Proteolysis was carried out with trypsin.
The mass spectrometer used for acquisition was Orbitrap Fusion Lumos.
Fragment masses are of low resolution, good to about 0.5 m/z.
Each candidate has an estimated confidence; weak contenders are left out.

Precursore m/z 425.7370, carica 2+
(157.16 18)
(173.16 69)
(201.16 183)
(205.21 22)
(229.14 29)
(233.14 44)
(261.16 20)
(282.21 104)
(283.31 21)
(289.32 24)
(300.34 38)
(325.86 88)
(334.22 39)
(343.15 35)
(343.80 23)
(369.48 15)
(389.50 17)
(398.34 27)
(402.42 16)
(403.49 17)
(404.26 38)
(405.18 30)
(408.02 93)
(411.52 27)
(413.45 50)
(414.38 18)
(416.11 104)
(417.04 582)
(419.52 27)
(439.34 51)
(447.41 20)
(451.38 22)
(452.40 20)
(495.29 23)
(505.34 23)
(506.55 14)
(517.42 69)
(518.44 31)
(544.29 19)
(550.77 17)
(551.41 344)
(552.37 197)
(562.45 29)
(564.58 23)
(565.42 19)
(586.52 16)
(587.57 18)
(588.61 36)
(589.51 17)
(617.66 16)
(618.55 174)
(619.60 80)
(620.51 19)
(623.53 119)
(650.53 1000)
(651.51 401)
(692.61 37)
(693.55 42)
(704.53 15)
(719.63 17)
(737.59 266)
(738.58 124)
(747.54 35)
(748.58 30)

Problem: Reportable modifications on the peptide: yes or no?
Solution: No modifications to list.

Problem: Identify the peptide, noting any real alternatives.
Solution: LSVFDAAK
Probability: 0.99
Competing matches: n/a

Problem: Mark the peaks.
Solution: 650.53: y6, 417.04: precursor-H2O^2, 651.51: y6 iso1, 551.41: y5, 737.59: y7, 201.16: b2, 738.58: y7 iso1, 282.21: b3-H2O, 325.86: y6^2, 173.16: a2, 404.26: y4, 300.34: b3, 562.45: b5, 289.32: y3, 447.41: b4

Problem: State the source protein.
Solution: Aconitate hydratase (SELMODRAFT_133937, D8T7Z2), residues 763 to 770 (shared; other genes: 1).

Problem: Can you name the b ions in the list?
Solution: b2, b3, b4 and b5.

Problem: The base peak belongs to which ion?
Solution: The signal at m/z 650.53 is annotated y6: the last 6 residues (VFDAAK), charge 1+.

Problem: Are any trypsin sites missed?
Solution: Zero.